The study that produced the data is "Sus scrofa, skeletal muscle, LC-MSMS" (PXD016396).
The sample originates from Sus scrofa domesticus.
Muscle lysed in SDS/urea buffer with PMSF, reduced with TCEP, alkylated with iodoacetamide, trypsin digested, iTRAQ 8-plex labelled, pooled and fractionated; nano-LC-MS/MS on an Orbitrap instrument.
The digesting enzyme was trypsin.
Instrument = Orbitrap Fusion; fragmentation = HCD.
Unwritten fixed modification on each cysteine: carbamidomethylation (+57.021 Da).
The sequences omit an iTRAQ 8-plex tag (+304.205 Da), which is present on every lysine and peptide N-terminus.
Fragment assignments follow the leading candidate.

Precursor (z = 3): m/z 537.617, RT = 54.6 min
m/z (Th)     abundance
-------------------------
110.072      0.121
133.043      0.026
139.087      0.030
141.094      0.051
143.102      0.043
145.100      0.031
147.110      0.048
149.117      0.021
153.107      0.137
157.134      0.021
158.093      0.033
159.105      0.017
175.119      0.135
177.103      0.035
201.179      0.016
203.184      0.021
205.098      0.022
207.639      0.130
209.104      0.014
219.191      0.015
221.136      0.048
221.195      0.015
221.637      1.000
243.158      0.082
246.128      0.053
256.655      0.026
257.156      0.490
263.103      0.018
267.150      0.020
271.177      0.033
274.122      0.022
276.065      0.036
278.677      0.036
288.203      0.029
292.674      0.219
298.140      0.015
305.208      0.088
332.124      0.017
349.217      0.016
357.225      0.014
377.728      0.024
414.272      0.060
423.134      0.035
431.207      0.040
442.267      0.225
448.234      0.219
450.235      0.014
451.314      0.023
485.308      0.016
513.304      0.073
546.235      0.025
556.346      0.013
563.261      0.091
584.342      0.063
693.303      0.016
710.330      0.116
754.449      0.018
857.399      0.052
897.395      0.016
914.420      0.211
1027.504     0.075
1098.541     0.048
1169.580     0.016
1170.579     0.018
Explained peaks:
y1 175.119
y2 288.203
y3 448.234
y4 563.261
y5 710.330
y6 857.399
y7 914.420
y8 1027.504
y9 1098.541
y10 1169.580
b1 442.267
b1++ 221.637
b2 513.304
b2++ 257.156
b3 584.342
b3++ 292.674
b4++ 349.217
b5 754.449
b5++ 377.728
y1-NH3 158.093
y2-NH3 271.177
y3-NH3 431.207
y4-NH3 546.235
y5-NH3 693.303
y7-NH3 897.395
a1 414.272
a2 485.308
a3 556.346
int GF-CO 177.103
int GF 205.098
int CL-CO 246.128
int FD 263.103
int CL 274.122
int DC 276.065
int FDC 423.134
imm. H 110.072
imm. C(cam) 133.043
y10 isotope 1170.579
Interpretation: HAALGFFDCLR
Certainty: 99%
Mods: only the fixed ones
Formula: C66[13C]7H111N20[15N]O18S
Calculated monoisotopic mass: 1609.8342 Da
Explained intensity: 79%
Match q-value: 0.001
Precursor neutral mass: 1609.829 Da
Residues whose order the peaks leave open: none